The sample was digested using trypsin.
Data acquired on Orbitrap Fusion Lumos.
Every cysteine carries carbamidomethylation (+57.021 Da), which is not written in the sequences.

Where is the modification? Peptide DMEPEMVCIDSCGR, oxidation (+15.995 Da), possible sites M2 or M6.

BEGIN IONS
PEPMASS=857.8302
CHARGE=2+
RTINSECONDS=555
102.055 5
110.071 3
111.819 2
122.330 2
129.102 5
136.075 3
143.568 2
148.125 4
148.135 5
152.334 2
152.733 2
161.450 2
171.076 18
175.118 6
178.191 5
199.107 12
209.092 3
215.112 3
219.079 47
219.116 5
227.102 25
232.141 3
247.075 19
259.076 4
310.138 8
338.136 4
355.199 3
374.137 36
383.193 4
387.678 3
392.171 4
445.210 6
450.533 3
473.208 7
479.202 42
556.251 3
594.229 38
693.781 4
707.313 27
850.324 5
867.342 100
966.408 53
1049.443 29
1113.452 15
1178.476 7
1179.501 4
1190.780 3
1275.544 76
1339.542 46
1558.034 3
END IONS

Localized to M6: DMEPEM(ox)VCIDSCGR. Supporting ion data: b2 at 247.075, y9 at 1113.452 and y11 at 1339.542. Fit: M6, not M2.

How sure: near certain
Ions assigned: E immonium at 102.055, y1 at 175.118, EP-28 internal at 199.107, EP-18 internal at 209.092, y2-17 at 215.112, a2 at 219.079, EP internal at 227.102, y2 at 232.141, b2 at 247.075, PEM(ox) internal at 374.137, y3 at 392.171, PEM(ox)V internal at 473.208, y4 at 479.202, y5 at 594.229, y6 at 707.313, y7-17 at 850.324, y7 at 867.342, y8 at 966.408, y9-64 at 1049.443, y9 at 1113.452, y11-64 at 1275.544, y11 at 1339.542